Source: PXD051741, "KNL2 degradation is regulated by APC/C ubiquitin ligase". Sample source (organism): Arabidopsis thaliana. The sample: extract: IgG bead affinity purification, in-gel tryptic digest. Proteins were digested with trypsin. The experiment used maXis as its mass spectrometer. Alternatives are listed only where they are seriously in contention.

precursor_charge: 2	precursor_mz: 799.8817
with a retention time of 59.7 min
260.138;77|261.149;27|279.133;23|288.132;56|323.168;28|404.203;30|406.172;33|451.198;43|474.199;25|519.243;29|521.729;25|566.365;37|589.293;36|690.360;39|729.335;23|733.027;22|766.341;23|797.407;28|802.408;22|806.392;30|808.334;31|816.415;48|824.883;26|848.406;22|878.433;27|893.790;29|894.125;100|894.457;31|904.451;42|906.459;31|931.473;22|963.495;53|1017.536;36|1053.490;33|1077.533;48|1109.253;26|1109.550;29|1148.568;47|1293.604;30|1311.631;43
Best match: (+26.02)-NFYANFQVDEIGR
Est. probability: 85%
Modified residues: an acetaldehyde adduct on the N-terminus
Residues whose order the peaks leave open: N1-F2, Q7-V8, D9-R13
Marked peaks:
260.138,a2
288.132,b2
451.198,b3
589.293,y5
816.415,y7
963.495,y8
1077.533,y9
1148.568,y10
1293.604,y11-H2O
1311.631,y11